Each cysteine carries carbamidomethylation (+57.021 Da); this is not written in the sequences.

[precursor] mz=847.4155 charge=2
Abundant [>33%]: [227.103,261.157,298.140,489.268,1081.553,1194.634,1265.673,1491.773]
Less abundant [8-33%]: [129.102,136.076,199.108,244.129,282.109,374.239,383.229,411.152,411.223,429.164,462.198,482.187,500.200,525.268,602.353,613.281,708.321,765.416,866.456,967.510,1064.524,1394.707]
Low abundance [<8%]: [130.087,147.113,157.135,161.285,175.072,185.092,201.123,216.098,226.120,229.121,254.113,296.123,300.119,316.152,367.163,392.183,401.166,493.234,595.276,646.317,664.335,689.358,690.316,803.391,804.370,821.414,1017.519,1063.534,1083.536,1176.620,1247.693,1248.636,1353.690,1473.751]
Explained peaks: 129.102 -> y1-H2O | 130.087 -> y1-NH3 | 136.076 -> Y immonium | 147.113 -> y1 | 175.072 -> a2 | 185.092 -> SP internal | 199.108 -> PE-CO internal | 201.123 -> ID-CO internal | 216.098 -> NT internal | 227.103 -> PE internal | 229.121 -> ID internal | 244.129 -> y2-NH3 | 261.157 -> y2 | 282.109 -> b3-H2O | 298.140 -> PEA internal | 300.119 -> b3 | 374.239 -> y3 | 392.183 -> YID internal | 401.166 -> a4 | 411.152 -> b4-H2O | 411.223 -> PEAI internal | 429.164 -> b4 | 482.187 -> b5-H2O | 489.268 -> y4 | 500.200 -> b5 | 525.268 -> PEAIN internal | 595.276 -> b6-H2O | 602.353 -> y5 | 613.281 -> b6 | 765.416 -> y6 | 866.456 -> y7 | 967.510 -> y8 | 1063.534 -> y9-H2O | 1064.524 -> y9-NH3 | 1081.553 -> y9 | 1176.620 -> y10-H2O | 1194.634 -> y10 | 1248.636 -> y11-NH3 | 1265.673 -> y11 | 1394.707 -> y12 | 1473.751 -> y13-H2O | 1491.773 -> y13
Call: DSPEAINTTYIDINK 99%
Modified residues: none; Formula: C73H116N18O28; Calculated monoisotopic mass: 1692.8206 Da; Intensity explained: 90%; Bond coverage: 13 of 14

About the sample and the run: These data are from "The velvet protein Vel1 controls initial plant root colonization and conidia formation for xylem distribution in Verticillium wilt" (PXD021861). The sample originates from Verticillium dahliae JR2. The sample: strain: JR2; material: mycelium; medium: potato dextrose medium; time: 72 h growth; extract: GFP-Trap affinity pull-down. Protease for the digest: trypsin. Measurements were performed with Q Exactive HF as the instrument. Peaks come from MaxQuant's processed lists, in which most multiply charged fragments are given as 1+.